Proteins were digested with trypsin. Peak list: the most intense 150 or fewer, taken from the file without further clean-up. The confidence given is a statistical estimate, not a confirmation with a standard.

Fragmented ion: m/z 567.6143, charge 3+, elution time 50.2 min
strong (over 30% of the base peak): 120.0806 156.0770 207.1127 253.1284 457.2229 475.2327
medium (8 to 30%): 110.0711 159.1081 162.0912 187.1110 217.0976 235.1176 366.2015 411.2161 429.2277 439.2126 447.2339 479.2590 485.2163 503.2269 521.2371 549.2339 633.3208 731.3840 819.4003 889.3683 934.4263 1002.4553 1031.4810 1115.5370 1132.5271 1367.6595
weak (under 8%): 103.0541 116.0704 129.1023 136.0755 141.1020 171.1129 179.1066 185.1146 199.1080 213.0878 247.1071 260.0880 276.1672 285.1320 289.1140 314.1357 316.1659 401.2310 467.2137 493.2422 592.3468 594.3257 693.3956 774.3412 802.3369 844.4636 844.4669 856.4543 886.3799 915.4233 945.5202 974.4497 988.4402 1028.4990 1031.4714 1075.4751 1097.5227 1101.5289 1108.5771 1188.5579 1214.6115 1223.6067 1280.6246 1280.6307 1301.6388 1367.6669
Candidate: FSVSGDYTLHDILPH (confidence 99%)
Mods: none
Chemical formula: C78H113N19O24
Calculated monoisotopic mass: 1699.8206 Da
Explained intensity: 42%
Cleavages seen: 10 of 14
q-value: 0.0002
Neutral mass: 1699.821 Da
Order taken from the database: F1-V3, D11-L13
Marked peaks:
m/z 120.0806: immonium F
m/z 253.1284: y2
m/z 207.1127: a2
m/z 156.0770: y1
m/z 235.1176: y2-18
m/z 1367.6595: y12
m/z 110.0711: immonium H
m/z 731.3840: y6
m/z 479.2590: internal LHDI
m/z 217.0976: b2-18
m/z 136.0755: immonium Y
m/z 260.0880: internal SGD
m/z 594.3257: y5
m/z 316.1659: b3-18
m/z 1108.5771: y9
m/z 945.5202: y8
m/z 1223.6067: y10
m/z 1280.6246: y11
m/z 844.4669: y7